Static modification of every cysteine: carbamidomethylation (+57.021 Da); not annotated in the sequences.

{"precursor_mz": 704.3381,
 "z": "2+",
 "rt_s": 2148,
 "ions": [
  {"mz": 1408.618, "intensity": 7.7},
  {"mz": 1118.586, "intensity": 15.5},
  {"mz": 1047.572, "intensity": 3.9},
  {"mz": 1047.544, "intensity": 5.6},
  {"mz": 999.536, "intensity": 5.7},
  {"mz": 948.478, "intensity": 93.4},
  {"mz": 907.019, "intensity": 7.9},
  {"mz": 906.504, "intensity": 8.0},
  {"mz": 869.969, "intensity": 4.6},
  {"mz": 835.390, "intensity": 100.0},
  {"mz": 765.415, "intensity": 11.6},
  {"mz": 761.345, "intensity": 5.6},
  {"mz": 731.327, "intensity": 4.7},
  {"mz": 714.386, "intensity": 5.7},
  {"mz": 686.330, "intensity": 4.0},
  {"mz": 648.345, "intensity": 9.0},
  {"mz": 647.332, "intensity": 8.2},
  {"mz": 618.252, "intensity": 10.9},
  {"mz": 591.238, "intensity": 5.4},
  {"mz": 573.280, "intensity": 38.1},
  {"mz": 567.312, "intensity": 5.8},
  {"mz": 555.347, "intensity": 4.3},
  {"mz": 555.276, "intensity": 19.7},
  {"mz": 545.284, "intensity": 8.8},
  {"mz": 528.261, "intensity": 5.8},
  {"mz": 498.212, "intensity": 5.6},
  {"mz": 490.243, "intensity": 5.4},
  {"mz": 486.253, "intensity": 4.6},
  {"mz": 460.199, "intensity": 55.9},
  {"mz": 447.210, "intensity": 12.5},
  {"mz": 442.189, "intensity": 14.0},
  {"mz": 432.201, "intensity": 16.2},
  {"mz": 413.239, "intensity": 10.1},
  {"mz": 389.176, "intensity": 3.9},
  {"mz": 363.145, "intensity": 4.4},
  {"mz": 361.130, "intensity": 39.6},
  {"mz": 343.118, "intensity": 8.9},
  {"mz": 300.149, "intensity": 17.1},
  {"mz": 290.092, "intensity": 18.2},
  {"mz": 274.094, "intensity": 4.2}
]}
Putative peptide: SSDAVLMGSIGGDAK (prob. 0.90)
Mods: none
Elemental formula: C57H98N16O23S
Explained intensity: 71%
Cleavages seen: 6 of 14
Matched peaks: y9 835.39, y10 948.48, b5 460.20, b4 361.13, b6 573.28, b6-H2O 555.28, b3 290.09, y12 1118.59, b5-H2O 442.19, y5 447.21, b4-H2O 343.12, y7 647.33, b8 761.35, y11 1047.54, y8-H2O 686.33

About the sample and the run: Proteins were digested with trypsin.